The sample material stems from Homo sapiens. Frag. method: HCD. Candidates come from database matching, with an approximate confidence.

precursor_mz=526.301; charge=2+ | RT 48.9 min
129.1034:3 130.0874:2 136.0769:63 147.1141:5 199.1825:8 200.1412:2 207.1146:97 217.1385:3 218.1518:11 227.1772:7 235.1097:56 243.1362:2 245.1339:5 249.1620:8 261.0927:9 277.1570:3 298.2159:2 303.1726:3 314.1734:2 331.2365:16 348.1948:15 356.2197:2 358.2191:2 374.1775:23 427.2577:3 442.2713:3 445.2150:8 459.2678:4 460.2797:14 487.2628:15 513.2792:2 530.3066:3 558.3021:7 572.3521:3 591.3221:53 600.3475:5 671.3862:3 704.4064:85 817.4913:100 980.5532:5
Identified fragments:
- 147.1141: y1+
- 218.1518: y2+
- 331.2365: y3+
- 460.2797: y4+
- 591.3221: y5+
- 704.4064: y6+
- 817.4913: y7+
- 980.5532: y8+
- 235.1097: b2+
- 348.1948: b3+
- 129.1034: y1-H2O+
- 130.0874: y1-NH3+
- 200.1412: y2-H2O+
- 442.2713: y4-H2O+
- 207.1146: a2+
- 199.1825: int. LL-CO
- 217.1385: int. LM-CO
- 227.1772: int. LL
- 243.1362: int. EL
- 245.1339: int. LM
- 249.1620: int. YL-CO
- 261.0927: int. ME
- 277.1570: int. YL
- 314.1734: int. ELA
- 358.2191: int. LLM
- 374.1775: int. LME
- 445.2150: int. MELA
- 487.2628: int. LLME
- 136.0769: imm(Y)
Call: AYLLMELAK
Match confidence: high, 99%
Modifications: none | Monoisotopic mass: 1050.5784 Da | Explained intensity: 94% | Organism: Homo sapiens | Neutral mass: 1050.587 Da | Order not fixed by the main ion series: none